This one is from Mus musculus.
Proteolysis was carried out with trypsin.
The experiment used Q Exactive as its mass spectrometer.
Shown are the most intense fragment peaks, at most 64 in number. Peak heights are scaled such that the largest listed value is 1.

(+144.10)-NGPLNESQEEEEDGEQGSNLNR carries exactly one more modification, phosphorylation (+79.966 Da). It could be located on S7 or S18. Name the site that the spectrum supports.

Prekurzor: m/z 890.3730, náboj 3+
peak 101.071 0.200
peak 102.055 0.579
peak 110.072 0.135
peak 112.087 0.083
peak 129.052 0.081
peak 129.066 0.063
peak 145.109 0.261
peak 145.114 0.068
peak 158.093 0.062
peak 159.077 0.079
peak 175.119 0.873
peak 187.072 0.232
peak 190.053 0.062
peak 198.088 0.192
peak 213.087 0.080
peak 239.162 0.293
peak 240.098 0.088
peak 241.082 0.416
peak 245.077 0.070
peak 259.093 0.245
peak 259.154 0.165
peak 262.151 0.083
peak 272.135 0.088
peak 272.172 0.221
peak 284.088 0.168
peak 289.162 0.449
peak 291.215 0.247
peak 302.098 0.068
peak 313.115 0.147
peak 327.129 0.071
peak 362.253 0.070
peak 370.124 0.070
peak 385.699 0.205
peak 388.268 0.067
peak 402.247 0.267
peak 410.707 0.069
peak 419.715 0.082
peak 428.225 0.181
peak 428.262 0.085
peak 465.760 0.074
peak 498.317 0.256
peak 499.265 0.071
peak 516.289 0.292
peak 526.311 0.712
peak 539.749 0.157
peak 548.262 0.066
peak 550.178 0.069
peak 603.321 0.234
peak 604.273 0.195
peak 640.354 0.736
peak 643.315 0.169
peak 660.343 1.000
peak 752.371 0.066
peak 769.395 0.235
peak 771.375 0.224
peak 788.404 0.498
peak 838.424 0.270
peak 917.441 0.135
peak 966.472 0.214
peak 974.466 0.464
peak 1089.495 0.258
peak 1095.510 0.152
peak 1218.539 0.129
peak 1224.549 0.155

The peptide is (+144.10)-NGPLNES(+79.97)QEEEEDGEQGSNLNR, with the modification on S7. y6+ at 660.343, y7+ at 788.404 and y9+ at 974.466: consistent with S7, not with S18.

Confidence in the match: confident
Peaks accounted for: imm(Q) = 101.07, imm(E) = 102.06, imm(R-NH3) = 112.09, intact tag = 145.11, y1-NH3+ = 158.09, internal GE-CO = 159.08, y1+ = 175.12, internal GE = 187.07, internal EE-H2O = 241.08, internal ED = 245.08, internal EE = 259.09, b1+ = 259.15, y2-NH3+ = 272.14, internal EDG-H2O = 284.09, y2+ = 289.16, internal EDG = 302.10, y7-H2O++ = 385.70, y3+ = 402.25, a4+ = 498.32, y4-NH3+ = 499.27, y4+ = 516.29, b4+ = 526.31, y5+ = 603.32, b5+ = 640.35, y6-NH3+ = 643.32, y6+ = 660.34, b6-NH3+ = 752.37, b6+ = 769.40, y7-NH3+ = 771.38, y7+ = 788.40, b7-H3PO4+ = 838.42, y8+ = 917.44, b8-H3PO4+ = 966.47, y9+ = 974.47, y10+ = 1089.50, b9-H3PO4+ = 1095.51, y11+ = 1218.54